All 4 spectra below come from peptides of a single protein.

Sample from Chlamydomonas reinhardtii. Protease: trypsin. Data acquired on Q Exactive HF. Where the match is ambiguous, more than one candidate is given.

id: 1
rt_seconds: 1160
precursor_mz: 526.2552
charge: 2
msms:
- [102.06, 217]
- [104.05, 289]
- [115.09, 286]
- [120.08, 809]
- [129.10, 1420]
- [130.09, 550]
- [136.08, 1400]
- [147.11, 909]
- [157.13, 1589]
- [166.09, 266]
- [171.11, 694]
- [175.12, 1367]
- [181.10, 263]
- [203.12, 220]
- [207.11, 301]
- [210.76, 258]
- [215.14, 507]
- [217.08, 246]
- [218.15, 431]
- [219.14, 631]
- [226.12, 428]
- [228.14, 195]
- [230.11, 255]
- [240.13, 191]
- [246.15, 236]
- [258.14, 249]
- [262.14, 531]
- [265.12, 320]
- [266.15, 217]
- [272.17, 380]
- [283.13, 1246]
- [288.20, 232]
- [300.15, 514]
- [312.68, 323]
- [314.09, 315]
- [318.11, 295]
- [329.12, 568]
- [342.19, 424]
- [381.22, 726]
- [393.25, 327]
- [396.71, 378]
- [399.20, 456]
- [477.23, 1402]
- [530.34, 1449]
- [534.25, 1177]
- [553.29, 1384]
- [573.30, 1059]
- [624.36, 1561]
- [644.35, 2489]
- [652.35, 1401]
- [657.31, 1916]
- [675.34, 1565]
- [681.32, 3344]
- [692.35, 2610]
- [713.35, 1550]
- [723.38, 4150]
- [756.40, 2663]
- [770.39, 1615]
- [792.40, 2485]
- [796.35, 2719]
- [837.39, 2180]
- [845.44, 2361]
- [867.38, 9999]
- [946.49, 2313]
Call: AIADFGSQDK
Confidence: very high, 99%
Interpreted peaks:
ion	m/z
imm(F)	120.08
y1-H2O	129.10
y1-NH3	130.09
y1	147.11
a2	157.13
y2	262.14
IAD internal	300.15
y4	477.23
y5	534.25
y6	681.32
y7	796.35
y8	867.38

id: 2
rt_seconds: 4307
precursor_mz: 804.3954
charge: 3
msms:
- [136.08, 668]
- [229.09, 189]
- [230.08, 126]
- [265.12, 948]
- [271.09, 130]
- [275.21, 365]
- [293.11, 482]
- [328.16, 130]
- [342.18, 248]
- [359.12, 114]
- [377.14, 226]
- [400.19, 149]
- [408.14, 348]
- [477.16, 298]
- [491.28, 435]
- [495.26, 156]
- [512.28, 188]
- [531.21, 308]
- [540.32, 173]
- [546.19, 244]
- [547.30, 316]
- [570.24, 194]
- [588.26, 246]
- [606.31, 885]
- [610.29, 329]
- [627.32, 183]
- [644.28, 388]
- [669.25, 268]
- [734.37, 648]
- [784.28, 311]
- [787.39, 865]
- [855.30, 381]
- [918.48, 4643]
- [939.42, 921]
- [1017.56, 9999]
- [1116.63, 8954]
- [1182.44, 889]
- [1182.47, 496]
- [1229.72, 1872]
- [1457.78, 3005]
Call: YEDNFDAVNNLVVIAQDTDKK
Confidence: very high, 99%
Interpreted peaks:
ion	m/z
imm(Y)	136.08
NN internal	229.09
DN internal	230.08
a2	265.12
y2	275.21
b2	293.11
VNN internal	328.16
NNL internal	342.18
EDN internal	359.12
DNF internal	377.14
b3	408.14
y4	491.28
y5	606.31
b5	669.25
y6	734.37
b6	784.28
y7-H2O	787.39
y8	918.48
y9	1017.56
y10	1116.63
b10	1182.47
y11	1229.72
y13	1457.78

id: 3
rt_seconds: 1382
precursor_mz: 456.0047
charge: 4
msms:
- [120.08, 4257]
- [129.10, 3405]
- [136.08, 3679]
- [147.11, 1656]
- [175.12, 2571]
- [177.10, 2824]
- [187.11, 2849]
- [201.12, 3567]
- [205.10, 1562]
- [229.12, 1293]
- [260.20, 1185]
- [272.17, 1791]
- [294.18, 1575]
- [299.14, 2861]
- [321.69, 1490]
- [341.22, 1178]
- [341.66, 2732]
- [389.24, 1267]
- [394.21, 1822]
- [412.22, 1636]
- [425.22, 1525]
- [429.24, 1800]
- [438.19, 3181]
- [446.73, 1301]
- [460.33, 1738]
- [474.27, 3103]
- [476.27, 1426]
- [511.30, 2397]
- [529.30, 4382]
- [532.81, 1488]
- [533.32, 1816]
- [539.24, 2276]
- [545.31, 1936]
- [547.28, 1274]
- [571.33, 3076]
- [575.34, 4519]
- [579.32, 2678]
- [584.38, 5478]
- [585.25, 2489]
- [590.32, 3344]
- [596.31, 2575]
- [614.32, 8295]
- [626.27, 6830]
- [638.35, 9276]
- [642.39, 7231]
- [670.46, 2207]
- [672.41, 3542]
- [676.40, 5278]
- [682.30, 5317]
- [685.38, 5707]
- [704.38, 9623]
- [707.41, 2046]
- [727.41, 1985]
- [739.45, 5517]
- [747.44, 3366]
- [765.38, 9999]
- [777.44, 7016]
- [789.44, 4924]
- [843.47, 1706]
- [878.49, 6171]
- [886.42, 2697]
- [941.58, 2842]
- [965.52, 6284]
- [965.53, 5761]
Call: VSAASLLDVSTTTDKKGK
Confidence: very high, 99%
Interpreted peaks:
ion	m/z
y1-H2O	129.10
y1	147.11
b2	187.11
SLLD internal	429.24
y4	460.33
b6-H2O	511.30
b6	529.30
y10^2+	532.81
y11^2+	590.32
y12-NH3^2+	638.35
b7	642.39
y6	676.40
y7	777.44
y8	878.49
y9	965.53

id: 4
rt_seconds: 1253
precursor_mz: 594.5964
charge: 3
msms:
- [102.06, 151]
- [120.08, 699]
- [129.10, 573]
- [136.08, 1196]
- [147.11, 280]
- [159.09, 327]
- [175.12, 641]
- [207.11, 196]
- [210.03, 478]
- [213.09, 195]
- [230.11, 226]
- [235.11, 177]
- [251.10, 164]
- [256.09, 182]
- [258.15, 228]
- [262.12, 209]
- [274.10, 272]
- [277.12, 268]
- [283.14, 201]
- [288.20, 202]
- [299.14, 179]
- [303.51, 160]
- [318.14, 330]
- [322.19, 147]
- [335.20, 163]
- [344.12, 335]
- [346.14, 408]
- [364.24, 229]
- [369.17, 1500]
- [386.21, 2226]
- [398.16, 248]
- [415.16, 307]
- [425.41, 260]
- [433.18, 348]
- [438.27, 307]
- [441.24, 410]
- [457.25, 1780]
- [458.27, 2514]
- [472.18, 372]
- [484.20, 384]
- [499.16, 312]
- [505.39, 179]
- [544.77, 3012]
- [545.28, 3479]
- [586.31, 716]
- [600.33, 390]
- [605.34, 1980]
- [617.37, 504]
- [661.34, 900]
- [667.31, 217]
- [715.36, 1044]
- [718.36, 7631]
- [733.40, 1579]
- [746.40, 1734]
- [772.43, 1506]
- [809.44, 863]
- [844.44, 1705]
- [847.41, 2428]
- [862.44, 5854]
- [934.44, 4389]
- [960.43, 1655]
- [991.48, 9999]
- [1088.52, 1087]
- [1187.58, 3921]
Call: (pyro)-QAYSGETQSEGGFAPNR
Confidence: very high, 99%
Interpreted peaks:
ion	m/z
imm(E)	102.06
imm(F)	120.08
imm(Y)	136.08
y1	175.12
SGE-H2O internal	256.09
GGF internal	262.12
SGE internal	274.10
APN internal	283.14
a3	318.14
b3	346.14
y3	386.21
y4	457.25
b5-H2O	472.18
y6	661.34
y7	718.36
y8	847.41
y9	934.44

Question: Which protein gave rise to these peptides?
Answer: Oxygen-evolving enhancer protein 2, chloroplastic (PSBP, P11471).

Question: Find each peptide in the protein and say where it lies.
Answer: YEDNFDAVNNLVVIAQDTDKK (106-126), AIADFGSQDK (127-136), QAYSGETQSEGGFAPNR (148-164), VSAASLLDVSTTTDKKGK (165-182).

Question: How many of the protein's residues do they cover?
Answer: 27% of the protein: 66 of 245 residues.